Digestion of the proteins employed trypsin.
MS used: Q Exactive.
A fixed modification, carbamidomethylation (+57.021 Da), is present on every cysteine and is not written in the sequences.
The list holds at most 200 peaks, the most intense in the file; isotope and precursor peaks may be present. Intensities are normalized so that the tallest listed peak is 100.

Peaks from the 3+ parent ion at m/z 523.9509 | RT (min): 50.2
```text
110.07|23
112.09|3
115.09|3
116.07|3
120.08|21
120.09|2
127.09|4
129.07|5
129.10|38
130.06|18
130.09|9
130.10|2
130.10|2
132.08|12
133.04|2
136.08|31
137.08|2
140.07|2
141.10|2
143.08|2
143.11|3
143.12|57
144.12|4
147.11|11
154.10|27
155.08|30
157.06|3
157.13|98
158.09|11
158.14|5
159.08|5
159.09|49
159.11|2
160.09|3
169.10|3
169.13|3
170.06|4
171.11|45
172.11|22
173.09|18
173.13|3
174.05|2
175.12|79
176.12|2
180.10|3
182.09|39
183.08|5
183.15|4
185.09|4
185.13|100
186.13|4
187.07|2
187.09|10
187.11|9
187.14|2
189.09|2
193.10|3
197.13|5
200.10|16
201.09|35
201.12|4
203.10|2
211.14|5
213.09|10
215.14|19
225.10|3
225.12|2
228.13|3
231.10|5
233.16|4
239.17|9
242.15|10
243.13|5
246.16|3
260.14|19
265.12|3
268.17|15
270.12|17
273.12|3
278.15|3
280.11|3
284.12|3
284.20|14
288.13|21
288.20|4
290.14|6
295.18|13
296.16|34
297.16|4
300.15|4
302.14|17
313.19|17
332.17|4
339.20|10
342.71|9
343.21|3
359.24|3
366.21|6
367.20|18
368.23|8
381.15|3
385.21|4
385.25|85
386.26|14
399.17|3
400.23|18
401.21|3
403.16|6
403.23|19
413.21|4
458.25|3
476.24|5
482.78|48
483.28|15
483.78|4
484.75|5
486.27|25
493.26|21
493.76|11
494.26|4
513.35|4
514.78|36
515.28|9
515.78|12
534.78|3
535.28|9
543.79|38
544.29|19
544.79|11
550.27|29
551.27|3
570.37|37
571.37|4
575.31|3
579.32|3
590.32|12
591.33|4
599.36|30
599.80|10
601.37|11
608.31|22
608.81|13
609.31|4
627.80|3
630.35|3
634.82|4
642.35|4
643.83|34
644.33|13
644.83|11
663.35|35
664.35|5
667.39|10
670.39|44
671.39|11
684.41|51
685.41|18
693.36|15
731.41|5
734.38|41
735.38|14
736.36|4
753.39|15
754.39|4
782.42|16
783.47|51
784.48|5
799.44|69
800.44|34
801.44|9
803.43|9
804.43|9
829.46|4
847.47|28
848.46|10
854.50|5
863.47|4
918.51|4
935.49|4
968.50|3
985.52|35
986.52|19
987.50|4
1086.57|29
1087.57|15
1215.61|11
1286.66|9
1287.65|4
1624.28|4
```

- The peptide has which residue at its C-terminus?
  It is arginine (R).

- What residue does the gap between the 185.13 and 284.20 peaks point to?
  The distance between the peaks is 99.07, which fits the residue mass of valine (V), 99.07.

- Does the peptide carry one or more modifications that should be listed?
  Nope.

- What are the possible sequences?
  LAVAETWDNGKPIR
Match confidence: 99%

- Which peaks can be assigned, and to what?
  112.09 = imm. R-NH3, 143.12 = internal-AV-CO, 144.12 = internal-AV-CO 13C, 157.13 = a2, 158.09 = y1-NH3, 158.14 = a2 13C, 159.09 = imm. W, 160.09 = imm. W 13C, 171.11 = internal-AV, 173.09 = internal-AE-CO, 175.12 = y1, 176.12 = y1 13C, 183.08 = internal-AE-H2O, 183.15 = internal-PI-CO, 185.13 = b2, 186.13 = b2 13C, 201.09 = internal-AE, 203.10 = internal-ET-CO, 211.14 = internal-PI, 213.09 = internal-ET-H2O, 231.10 = internal-ET, 242.15 = internal-AVA, 260.14 = internal-TW-CO, 270.12 = internal-TW-H2O, 284.12 = internal-AET-H2O, 284.20 = b3, 288.13 = internal-TW, 288.20 = y2, 300.15 = internal-VAE, 302.14 = internal-AET, 342.71 = y6 2+, 343.21 = y6 2+ 13C, 368.23 = y3-NH3, 385.25 = y3, 386.26 = y3 13C, 400.23 = y7 2+, 403.16 = internal-TWD, 484.75 = y8-NH3 2+, 493.26 = y8 2+, 493.76 = y8 2+ 13C, 494.26 = y8 2+ 13C2, 513.35 = y4, 534.78 = y9-H2O 2+, 535.28 = y9-NH3 2+, 543.79 = y9 2+, 544.29 = y9 2+ 13C, 544.79 = y9 2+ 13C2, 570.37 = y5, 571.37 = y5 13C, 599.80 = y10-NH3 2+, 608.31 = y10 2+, 634.82 = y11-H2O 2+, 643.83 = y11 2+, 644.33 = y11 2+ 13C, 644.83 = y11 2+ 13C2, 667.39 = y6-NH3, 684.41 = y6, 685.41 = y6 13C, 693.36 = y12 2+, 753.39 = b7-H2O, 754.39 = b7-H2O 13C, 782.42 = y7-NH3, 799.44 = y7, 800.44 = y7 13C, 801.44 = y7 13C2, 968.50 = y8-NH3, 985.52 = y8, 986.52 = y8 13C, 1086.57 = y9, 1087.57 = y9 13C, 1215.61 = y10, 1286.66 = y11, 1287.65 = y11 13C

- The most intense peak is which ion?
  m/z 185.13 = b2; the first 2 residues (LA), charge 1+.

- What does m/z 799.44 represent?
  The peak at m/z 799.44 comes from y7, that is, the last 7 residues (DNGKPIR), charge 1+.